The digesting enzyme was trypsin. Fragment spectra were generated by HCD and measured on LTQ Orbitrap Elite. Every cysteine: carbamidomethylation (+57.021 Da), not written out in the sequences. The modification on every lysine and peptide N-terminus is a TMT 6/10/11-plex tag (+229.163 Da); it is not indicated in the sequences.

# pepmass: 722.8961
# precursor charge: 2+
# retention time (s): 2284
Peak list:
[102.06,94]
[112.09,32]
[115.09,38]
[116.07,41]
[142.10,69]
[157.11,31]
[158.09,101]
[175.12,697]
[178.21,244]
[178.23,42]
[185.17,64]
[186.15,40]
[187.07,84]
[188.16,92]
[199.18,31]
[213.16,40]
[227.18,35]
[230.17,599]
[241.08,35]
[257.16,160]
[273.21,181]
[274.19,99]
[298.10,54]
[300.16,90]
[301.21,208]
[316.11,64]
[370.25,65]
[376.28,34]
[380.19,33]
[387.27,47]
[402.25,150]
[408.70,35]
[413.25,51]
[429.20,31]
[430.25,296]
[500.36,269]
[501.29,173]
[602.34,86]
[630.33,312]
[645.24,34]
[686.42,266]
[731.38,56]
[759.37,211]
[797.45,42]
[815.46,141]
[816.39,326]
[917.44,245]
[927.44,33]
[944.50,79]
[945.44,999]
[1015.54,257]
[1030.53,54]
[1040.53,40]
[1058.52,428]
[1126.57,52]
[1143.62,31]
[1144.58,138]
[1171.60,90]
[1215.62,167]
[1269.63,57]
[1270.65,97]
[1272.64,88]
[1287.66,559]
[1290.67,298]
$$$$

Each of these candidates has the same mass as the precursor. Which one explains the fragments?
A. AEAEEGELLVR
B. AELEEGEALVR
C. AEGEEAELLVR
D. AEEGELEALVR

It is A, AEAEEGELLVR.

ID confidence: confident
Labelled peaks:
| m/z | ion |
|---|---|
| 102.06 | imm(E) |
| 112.09 | imm(R-NH3) |
| 157.11 | y(1)-H2O |
| 158.09 | y(1)-NH3 |
| 175.12 | y(1) |
| 185.17 | internal-LV-CO |
| 187.07 | internal-EG |
| 199.18 | internal-LL-CO |
| 213.16 | internal-LV |
| 227.18 | internal-LL |
| 230.17 | intact tag |
| 257.16 | y(2)-NH3 |
| 273.21 | a(1) |
| 274.19 | y(2) |
| 298.10 | internal-EEG-H2O |
| 300.16 | internal-GEL |
| 301.21 | b(1) |
| 316.11 | internal-EEG |
| 370.25 | y(3)-NH3 |
| 387.27 | y(3) |
| 402.25 | a(2) |
| 429.20 | internal-EGEL |
| 430.25 | b(2) |
| 500.36 | y(4) |
| 501.29 | b(3) |
| 602.34 | a(4) |
| 630.33 | b(4) |
| 686.42 | y(6) |
| 731.38 | a(5) |
| 759.37 | b(5) |
| 797.45 | y(7)-H2O |
| 815.46 | y(7) |
| 816.39 | b(6) |
| 917.44 | a(7) |
| 944.50 | y(8) |
| 945.44 | b(7) |
| 1015.54 | y(9) |
| 1030.53 | a(8) |
| 1058.52 | b(8) |
| 1126.57 | y(10)-H2O |
| 1144.58 | y(10) |
| 1171.60 | b(9) |